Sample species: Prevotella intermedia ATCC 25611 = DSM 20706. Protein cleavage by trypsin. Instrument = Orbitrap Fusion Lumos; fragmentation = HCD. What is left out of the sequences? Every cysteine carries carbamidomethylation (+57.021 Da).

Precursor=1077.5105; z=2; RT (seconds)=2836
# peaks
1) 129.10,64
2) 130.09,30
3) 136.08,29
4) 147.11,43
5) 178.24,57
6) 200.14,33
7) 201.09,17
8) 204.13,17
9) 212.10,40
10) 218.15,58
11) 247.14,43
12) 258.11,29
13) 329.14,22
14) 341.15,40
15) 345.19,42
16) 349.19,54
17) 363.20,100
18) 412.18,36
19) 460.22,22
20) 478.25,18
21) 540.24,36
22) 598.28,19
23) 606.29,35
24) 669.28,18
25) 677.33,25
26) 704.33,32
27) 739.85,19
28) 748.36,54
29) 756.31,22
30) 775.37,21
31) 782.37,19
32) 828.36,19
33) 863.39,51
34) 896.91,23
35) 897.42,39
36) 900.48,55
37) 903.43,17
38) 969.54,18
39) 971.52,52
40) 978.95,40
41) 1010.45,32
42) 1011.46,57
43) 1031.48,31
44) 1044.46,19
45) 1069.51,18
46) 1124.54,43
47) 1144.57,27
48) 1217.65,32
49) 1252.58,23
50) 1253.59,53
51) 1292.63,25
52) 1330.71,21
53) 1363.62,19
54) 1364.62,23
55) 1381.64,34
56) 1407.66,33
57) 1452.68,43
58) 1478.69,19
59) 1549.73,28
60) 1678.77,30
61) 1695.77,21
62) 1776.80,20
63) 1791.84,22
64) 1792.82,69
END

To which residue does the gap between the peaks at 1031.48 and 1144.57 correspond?
Delta = 113.09; match: leucine or isoleucine (L/I) (residue mass 113.08).

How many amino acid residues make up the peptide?
It has 19 residues.

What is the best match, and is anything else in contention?
KAYPNEAQELFN(deam)AAEQMAK
Confidence: 0.99

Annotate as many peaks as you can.
y1 = 147.11, y2 = 218.15, y3 = 349.19, y5 = 606.29, y6 = 677.33, y7 = 748.36, y8 = 863.39, y9 = 1010.45, y11 = 1252.58, b2 = 200.14, b3 = 363.20, b9 = 1031.48, b10 = 1144.57, y1-18 = 129.10, y1-17 = 130.09, y4-17 = 460.22, y12-17 = 1363.62, b3-18 = 345.19, internal N(deam)AA = 258.11, internal EAQ = 329.14, internal PNE = 341.15, internal PNEA = 412.18, internal PNEAQ = 540.24, internal PNEAQE = 669.28, Y immonium = 136.08, y12-17 13C = 1364.62

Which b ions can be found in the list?
b2, b3, b9 and b10.

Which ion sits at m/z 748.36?
The peak at m/z 748.36 is assigned to y7, which represents the last 7 residues (AAEQMAK), charge 1+.

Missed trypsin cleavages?
missed=1; after K1.

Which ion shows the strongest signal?
m/z 363.20, ion b3, the first 3 residues (KAY), charge 1+.